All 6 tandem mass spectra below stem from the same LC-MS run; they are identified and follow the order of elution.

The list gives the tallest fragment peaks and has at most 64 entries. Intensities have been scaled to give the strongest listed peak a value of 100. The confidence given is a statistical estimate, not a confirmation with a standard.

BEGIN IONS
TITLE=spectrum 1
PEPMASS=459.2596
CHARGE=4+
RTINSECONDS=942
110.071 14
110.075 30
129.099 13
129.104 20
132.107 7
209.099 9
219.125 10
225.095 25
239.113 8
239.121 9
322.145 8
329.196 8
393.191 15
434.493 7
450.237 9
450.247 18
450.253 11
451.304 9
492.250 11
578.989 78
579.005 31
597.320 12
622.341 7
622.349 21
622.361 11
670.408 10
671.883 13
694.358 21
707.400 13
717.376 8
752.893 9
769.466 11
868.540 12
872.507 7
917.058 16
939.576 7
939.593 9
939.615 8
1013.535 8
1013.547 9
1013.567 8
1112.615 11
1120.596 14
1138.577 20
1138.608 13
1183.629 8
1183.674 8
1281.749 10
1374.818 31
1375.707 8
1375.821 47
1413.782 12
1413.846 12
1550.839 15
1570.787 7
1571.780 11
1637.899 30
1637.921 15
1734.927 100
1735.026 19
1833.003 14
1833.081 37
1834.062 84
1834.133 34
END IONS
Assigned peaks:
y7 717.376
y12(2+) 622.349
y13(2+) +V 671.883
y14 +A 1413.782
y14(2+) 707.400
y15 +H 1550.839
y16 +S 1637.899
y17 +P 1734.927
y17(3+) 578.989
b5 492.250
y9-H2O(2+) 450.247
b9-H2O(2+) 450.253
imm H 110.071
Likeliest peptide: VPSHAVVARTVGGKEDVI, strong

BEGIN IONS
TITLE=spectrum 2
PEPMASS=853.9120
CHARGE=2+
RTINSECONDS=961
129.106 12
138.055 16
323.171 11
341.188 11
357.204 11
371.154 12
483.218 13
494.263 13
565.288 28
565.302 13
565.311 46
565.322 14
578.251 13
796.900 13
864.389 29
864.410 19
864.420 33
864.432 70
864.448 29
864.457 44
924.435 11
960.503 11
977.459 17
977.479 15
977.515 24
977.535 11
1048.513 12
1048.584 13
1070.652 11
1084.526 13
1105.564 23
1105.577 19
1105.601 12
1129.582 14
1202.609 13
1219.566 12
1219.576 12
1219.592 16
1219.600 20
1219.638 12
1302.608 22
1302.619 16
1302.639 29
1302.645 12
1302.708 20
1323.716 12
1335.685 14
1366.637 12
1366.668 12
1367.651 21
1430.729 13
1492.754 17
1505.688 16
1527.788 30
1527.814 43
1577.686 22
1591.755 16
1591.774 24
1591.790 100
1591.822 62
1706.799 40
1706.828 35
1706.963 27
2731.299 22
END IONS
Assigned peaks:
y4 494.263
y5 +A 565.311
y8 +PSD 864.420
y9 +L 977.515
y11 +GA 1105.564
y12 +N 1219.600
y13 +M[Oxidation] 1366.637
y15 +PK 1591.790
b3 +DPK 341.188
y13-CH4SO 1302.645
y15-CH4SO 1527.788
b3-H2O 323.171
precursor 1706.828
internal PSDA 371.154
y13+i 1367.651
Likeliest peptide: DPKM[Oxidation]NGALPSDAVGYR, very strong

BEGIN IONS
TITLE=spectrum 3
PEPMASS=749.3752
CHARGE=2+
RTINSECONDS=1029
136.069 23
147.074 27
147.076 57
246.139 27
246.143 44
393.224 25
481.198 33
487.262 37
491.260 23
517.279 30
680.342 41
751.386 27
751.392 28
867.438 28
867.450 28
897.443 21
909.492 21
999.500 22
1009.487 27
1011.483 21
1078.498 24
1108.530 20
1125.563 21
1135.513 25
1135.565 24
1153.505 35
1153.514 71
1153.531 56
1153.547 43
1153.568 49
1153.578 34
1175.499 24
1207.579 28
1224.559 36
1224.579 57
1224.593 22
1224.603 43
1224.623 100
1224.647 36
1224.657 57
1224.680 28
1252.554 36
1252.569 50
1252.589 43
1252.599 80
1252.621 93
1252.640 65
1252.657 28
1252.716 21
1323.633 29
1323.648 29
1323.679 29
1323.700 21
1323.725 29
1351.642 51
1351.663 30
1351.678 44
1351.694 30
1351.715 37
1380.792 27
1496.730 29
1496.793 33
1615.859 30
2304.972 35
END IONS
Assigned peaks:
y1 +Q 147.076
y2 +V 246.143
b4 517.279
b5 +Y 680.342
b6 +A 751.386
b9 +GSN 1009.487
b11 +SG 1153.531
b12 +V 1252.599
b13 +V 1351.678
b10-H2O 1078.498
b11-H2O 1135.513
a12 1224.603
a13 1323.679
Likeliest peptide: NRFVYAGSNSGVVQ, very strong

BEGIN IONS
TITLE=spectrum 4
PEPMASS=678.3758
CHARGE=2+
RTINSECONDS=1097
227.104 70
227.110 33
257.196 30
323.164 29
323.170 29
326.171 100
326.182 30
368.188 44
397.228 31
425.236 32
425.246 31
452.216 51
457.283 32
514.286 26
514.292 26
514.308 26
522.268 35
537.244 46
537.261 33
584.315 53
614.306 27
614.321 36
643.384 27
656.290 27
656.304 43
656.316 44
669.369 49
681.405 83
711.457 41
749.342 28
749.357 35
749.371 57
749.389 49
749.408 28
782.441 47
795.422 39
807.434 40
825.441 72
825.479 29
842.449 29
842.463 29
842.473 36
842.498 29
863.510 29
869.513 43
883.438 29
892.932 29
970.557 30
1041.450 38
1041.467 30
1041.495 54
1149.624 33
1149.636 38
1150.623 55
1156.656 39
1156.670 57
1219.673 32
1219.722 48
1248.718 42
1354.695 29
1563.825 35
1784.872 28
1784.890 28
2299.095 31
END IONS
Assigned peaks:
y5 514.286
y9 869.513
y10 +T 970.557
y12 +SV 1156.656
b9 842.473
b9-NH3 825.441
b12-H2O 1149.624
precursor-H2O(2+) 669.369
internal VPE 326.171
internal VPEV 425.236
Likeliest peptide: QASVTAGKVPEVVA, strong

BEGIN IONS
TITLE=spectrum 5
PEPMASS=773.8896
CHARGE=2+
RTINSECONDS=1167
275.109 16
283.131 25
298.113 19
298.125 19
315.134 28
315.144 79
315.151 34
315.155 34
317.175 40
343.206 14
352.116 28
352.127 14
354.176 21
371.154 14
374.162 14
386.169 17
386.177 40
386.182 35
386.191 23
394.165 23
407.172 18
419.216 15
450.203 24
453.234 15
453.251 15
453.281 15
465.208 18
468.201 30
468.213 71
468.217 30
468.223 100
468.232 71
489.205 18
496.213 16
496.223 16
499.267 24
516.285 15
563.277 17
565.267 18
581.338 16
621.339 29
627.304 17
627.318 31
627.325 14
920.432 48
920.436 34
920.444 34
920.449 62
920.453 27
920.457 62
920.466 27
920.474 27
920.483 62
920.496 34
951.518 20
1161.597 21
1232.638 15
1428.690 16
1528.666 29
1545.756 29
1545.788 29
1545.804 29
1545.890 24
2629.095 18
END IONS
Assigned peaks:
y5 468.223
y10 920.457
y12 +LQ 1161.597
y13 +A 1232.638
b2 +WQ 315.144
b3 +A 386.182
b4 +L 499.267
b5 +Q 627.325
internal PGQA 354.176
Likeliest peptide: WQALQPGQAVPAGSH, strong

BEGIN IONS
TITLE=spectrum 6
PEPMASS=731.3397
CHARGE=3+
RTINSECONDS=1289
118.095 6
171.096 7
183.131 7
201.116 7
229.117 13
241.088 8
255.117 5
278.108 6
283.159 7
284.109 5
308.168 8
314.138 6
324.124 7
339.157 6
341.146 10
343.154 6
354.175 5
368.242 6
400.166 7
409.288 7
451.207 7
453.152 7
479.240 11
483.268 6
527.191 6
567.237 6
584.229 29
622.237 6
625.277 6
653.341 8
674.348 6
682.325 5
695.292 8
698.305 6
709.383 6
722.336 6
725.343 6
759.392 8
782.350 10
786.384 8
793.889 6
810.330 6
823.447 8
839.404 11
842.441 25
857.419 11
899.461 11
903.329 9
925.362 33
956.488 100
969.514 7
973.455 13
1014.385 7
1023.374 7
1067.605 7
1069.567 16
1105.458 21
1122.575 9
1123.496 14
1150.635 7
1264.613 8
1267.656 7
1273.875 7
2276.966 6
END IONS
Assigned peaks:
y6 674.348
y8 +PA 842.441
y9 +G 899.461
y10 +G 956.488
y11 +L 1069.567
y13 +PT 1267.656
b7 810.330
b8 +D 925.362
b19(2+) 973.455
y2-H2O 229.117
b3-H2O 324.124
b10-H2O 1105.458
a3 314.138
precursor-H2O(3+) 725.343
internal PDQ 341.146
Likeliest peptide: DPEPDQQDPTLGGPARAAEEV, strong

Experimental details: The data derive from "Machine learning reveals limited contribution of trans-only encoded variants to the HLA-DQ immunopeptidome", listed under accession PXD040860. Biological source: Homo sapiens. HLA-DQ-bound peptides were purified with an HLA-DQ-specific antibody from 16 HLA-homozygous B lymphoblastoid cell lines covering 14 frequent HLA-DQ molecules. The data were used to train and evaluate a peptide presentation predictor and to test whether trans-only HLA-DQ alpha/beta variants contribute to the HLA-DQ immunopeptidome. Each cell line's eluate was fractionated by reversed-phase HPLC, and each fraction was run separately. Conditions of this sample: run type: fraction series; strain: IHW09043; material: HLA-homozygous B lymphoblastoid cells; medium: RPMI with 15% fetal bovine serum and sodium pyruvate; extract: HLA-DQ-bound peptides (SPVL3 antibody affinity eluate); fraction: RP-HPLC fraction 19. No protease was used to prepare these peptides. Source instrument: TripleTOF 5600.